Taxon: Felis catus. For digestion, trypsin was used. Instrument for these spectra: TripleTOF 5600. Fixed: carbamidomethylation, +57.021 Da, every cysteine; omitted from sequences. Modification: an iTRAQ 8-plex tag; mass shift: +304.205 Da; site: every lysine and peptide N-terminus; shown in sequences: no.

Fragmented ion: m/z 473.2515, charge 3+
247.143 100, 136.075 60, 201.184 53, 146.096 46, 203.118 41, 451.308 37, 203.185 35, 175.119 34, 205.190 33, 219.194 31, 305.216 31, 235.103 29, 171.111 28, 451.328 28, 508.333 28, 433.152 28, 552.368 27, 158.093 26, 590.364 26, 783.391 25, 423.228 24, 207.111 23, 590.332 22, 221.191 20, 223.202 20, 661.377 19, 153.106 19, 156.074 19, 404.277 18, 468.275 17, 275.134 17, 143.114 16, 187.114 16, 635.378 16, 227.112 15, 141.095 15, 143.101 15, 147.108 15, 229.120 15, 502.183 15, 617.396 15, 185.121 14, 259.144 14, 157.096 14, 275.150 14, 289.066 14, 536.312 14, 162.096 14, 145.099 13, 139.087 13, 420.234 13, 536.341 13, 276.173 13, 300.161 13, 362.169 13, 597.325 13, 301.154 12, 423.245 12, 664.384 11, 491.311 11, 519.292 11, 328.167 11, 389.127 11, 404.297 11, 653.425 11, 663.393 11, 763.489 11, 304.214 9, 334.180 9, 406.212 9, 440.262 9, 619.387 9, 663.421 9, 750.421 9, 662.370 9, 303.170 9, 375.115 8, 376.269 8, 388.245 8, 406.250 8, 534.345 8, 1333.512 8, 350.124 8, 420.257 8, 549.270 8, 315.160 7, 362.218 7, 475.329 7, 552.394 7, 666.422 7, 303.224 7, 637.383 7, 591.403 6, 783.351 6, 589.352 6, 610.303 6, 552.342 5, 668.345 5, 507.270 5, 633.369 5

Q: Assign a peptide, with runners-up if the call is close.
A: YEADVLFTR, high, 99%

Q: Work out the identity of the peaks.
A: 175.119 [y1] | 423.228 [y3] | 536.312 [y4] | 635.378 [y5] | 750.421 [y6] | 468.275 [b1] | 597.325 [b2] | 668.345 [b3] | 783.391 [b4] | 158.093 [y1-NH3] | 259.144 [y2-NH3] | 406.212 [y3-NH3] | 203.118 [y3-H2O++] | 519.292 [y4-NH3] | 136.075 [Y immonium]

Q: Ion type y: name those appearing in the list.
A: y1, y3, y4, y5 and y6.

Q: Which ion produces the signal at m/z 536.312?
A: m/z 536.312 is due to y4, that is, the last 4 residues (LFTR), charge 1+.

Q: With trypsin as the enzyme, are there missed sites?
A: Missed sites: 0.

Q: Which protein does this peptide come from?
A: VWFA domain-containing protein (FBXO11, A0ABI8ABL4), residues 1110 to 1118.